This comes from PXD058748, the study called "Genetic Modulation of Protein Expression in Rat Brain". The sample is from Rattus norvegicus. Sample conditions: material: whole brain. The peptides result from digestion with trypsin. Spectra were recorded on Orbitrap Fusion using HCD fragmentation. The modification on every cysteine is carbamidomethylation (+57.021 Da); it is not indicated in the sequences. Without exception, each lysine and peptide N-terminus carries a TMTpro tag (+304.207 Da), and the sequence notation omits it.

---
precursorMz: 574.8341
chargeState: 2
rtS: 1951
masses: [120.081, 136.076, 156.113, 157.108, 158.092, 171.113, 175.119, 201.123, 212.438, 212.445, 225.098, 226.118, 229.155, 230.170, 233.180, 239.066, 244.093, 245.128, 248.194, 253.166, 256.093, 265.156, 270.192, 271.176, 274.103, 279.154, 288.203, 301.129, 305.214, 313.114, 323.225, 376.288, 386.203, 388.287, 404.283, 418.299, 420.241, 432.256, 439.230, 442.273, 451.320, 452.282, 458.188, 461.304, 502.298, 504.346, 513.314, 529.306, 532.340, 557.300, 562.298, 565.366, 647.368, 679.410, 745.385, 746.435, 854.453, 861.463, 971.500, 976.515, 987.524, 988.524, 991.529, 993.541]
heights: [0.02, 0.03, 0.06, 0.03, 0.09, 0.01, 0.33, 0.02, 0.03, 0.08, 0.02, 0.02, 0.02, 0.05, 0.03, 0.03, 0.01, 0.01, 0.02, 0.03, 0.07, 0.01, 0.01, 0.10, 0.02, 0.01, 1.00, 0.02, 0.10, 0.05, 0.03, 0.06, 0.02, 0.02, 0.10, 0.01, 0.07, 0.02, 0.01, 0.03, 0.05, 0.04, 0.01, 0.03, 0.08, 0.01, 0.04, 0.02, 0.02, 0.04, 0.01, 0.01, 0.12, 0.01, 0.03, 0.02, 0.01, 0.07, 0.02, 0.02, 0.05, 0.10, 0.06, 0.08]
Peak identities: 157.108: y1-H2O; 158.092: y1-NH3; 175.119: y1; 244.093: internal-GAD; 270.192: y2-H2O; 271.176: y2-NH3; 288.203: y2; 305.214: tag ion; 376.288: a1; 386.203: y3-NH3; 404.283: b1; 461.304: b2; 502.298: y4; 504.346: a3; 532.340: b3; 647.368: b4; 745.385: y7; 746.435: b5; 861.463: b6
Candidates: {"VGADVDLR": "99%"}
Precursor error: +1.3 ppm | Matched intensity: 61% | Taxon: Rattus norvegicus